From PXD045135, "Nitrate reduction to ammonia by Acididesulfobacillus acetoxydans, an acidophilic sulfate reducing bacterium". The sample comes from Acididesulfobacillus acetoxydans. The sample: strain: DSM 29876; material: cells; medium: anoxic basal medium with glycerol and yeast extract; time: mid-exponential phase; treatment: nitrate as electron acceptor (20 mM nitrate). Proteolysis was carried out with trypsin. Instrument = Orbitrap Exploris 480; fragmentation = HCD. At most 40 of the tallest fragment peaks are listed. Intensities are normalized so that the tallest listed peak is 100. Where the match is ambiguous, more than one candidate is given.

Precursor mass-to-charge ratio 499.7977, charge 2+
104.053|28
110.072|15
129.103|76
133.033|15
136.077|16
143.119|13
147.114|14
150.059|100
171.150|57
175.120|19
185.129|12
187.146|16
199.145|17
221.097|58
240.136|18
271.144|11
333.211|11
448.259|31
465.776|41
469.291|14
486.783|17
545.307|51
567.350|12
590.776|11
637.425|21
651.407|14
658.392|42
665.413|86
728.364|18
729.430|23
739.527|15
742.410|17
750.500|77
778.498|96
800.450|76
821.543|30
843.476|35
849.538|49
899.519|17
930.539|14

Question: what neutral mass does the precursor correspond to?
997.581 Da, the result of (m/z minus 1.00728) times 2.

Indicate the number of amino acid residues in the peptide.
9 residues in total.

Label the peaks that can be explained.
150.059 is y1+ +M; 221.097 is y2+ +A; 800.450 is y7+; 899.519 is y8+ +V; 199.145 is b2+ +VV; 469.291 is b4+ +NR; 665.413 is b6+ +PV; 333.211 is b6++; 778.498 is b7+ +I; 849.538 is b8+ +A; 171.150 is a2+; 750.500 is a7+; 821.543 is a8+; 185.129 is internal-IA; 104.053 is M immonium

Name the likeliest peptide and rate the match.
1. VVNRPVIAM [confident]

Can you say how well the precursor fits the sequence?
Theoretical m/z 499.7944; mass error +6.6 ppm.

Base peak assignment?
The ion observed at m/z 150.059 is y1+. It represents the last residue (M), charge 1+.

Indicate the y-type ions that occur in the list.
y1, y2, y7 and y8.

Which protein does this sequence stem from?
CO dehydrogenase/acetyl-CoA synthase delta subunit (DEACI_1301, A0A8S0Y3A1), residues 50 to 58.